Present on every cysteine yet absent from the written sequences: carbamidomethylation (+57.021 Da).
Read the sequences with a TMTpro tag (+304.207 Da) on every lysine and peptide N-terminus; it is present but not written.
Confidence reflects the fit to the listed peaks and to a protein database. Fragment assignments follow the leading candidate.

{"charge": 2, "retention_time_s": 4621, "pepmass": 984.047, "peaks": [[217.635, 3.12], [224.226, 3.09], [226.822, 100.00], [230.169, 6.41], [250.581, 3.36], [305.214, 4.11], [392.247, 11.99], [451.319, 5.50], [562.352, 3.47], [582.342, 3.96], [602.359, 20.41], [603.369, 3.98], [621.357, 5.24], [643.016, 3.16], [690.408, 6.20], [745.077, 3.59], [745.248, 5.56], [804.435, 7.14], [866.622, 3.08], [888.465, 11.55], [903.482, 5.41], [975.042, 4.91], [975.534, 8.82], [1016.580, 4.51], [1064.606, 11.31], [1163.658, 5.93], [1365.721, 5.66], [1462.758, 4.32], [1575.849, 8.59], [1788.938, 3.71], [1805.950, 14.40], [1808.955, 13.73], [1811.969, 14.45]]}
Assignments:
602.359,y5
804.435,y7
903.482,y8
1016.580,y9
1462.758,y13
1575.849,y14
392.247,b1
562.352,b3
690.408,b4
1064.606,b7
1163.658,b8
1365.721,b10
975.042,precursor-H2O^2+
975.534,precursor-NH3^2+
305.214,whole tag
What it could be:
- SLGQNFLVSDTVINR: secure, 99%
Mods: only the fixed ones
Backbone bonds with an ion: 8 of 14
Protein match: Ribosomal RNA small subunit methyltransferase A (rsmA, Q6MQ47)
Protein positions: 22-36
Measured neutral mass: 1966.079 Da

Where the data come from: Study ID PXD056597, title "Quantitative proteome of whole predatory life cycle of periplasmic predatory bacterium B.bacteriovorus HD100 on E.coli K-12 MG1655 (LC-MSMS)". In terms of species, the sample is from Bdellovibrio bacteriovorus HD100. Sample details: strain: HD100 and K-12 MG1655; material: cell pellet; genotype: wild type; medium: Ca/HEPES buffer. Protease used: trypsin. Instrument for these spectra: Orbitrap Fusion Lumos.